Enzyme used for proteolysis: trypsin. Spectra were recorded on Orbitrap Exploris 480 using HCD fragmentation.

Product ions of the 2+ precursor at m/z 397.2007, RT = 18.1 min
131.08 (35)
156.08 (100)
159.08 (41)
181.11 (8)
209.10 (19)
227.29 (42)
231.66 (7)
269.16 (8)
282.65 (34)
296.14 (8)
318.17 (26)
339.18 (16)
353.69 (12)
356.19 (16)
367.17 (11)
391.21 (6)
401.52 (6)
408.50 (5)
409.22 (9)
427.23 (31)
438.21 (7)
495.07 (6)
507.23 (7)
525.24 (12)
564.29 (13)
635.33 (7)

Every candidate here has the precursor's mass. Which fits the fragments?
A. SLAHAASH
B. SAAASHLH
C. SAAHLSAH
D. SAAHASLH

Candidate D, SAAHASLH. Matching b and y ions: 3 for A, 9 for B, 9 for C and 13 for D.

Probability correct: 99%
Fragment annotation:
- y1, 156.08
- b2, 159.08
- a2, 131.08
- y5++, 282.65
- y4, 427.23
- y6++, 318.17
- internal-AH, 209.10
- a4, 339.18
- y3, 356.19
- y5, 564.29
- b6, 525.24
- y7++, 353.69
- b4, 367.17
- y4-H2O, 409.22
- y2, 269.16
- internal-HAS, 296.14
- internal-AH-CO, 181.11
- y6, 635.33
- b6-H2O, 507.23
- b5, 438.21